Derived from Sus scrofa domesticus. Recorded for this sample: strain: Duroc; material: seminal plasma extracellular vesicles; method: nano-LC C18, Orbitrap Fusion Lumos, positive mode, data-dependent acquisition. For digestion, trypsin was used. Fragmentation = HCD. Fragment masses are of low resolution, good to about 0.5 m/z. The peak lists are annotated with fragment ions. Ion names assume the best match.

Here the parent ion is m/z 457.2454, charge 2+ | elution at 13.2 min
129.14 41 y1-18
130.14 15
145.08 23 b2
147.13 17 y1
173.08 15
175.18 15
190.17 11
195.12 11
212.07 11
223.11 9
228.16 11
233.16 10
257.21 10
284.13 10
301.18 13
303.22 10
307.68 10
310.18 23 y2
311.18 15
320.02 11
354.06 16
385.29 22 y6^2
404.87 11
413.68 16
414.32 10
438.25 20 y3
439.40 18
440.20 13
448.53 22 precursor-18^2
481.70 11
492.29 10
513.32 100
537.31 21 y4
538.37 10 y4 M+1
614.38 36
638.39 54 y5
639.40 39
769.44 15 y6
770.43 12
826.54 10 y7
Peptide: SGMTVKYK (99%)
PTMs: none; Elemental formula: C40H68N10O12S; Mass error: +2.6 ppm; Bonds covered: 7 of 7; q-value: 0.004; Cleavage: one end was not made by the enzyme; Order not fixed by the main ion series: none